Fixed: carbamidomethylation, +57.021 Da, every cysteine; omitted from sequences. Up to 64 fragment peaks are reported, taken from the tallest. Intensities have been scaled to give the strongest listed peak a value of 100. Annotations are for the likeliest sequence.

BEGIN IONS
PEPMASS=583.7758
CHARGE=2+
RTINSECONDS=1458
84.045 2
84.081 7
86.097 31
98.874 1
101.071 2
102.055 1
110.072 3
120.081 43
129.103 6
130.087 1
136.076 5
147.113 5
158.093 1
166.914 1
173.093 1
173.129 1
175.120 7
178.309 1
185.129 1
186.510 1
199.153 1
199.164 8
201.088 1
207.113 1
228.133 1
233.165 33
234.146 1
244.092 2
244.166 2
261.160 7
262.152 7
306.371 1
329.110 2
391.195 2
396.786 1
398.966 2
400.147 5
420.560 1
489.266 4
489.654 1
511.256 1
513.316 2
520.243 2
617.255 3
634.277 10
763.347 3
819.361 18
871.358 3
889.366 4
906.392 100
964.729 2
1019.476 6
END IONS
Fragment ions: y8 906.392; imm(F) 120.081; a2 233.165; imm(L/I) 86.097; y7 819.361; y5 634.277; y2 262.152; b2 261.160; y1 175.120; y9 1019.476; y8-NH3 889.366; y5-NH3 617.255; imm(Q) 101.071; y3 391.195; imm(E-H2O) 84.045; internal NE 244.092; imm(E) 102.055; y1-NH3 158.093
Ranking:
* FLSGQNEESR: 99%
Mods: none | Monoisotopic mass: 1165.5364 Da | Precursor error: +0.6 ppm | Neutral mass: 1165.537 Da | Residues the ladder does not order: G4-Q5, N6-E7

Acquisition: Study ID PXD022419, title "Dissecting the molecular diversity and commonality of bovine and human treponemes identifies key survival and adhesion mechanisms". Conditions of this sample: organism: Treponema phagedenis; material: cell pellet. The protease here was trypsin. Which instrument? Q Exactive.